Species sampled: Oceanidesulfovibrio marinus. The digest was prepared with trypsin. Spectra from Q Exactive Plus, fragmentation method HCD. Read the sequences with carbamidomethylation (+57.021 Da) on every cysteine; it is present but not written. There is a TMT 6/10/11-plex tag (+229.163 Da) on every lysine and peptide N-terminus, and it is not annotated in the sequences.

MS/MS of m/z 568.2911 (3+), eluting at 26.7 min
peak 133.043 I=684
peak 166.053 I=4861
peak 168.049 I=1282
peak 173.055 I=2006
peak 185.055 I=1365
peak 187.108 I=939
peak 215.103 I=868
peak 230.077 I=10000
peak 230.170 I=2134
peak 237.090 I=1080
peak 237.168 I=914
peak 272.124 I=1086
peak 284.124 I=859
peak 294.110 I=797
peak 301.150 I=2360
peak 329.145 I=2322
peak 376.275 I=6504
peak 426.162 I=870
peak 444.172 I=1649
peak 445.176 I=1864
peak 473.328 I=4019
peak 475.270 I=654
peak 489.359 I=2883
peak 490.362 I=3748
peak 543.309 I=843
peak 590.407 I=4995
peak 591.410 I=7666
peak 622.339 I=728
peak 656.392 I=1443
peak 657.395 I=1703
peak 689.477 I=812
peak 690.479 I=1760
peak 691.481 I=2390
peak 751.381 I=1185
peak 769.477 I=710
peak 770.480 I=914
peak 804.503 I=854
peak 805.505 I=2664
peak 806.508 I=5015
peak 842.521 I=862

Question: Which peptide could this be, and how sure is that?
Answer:
  SGTFECSTMPK, probability 99%

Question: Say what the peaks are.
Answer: 133.04 -> C(cam) immonium | 230.17 -> cleaved tag | 237.17 -> y(2)^2 | 376.28 -> y(1) | 473.33 -> y(2) | 475.27 -> b(3) | 622.34 -> b(4) | 751.38 -> b(5)

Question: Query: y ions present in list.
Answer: y1 and y2.

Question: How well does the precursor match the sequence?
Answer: m/z calculated: 568.2897. Resulting error: +2.5 ppm.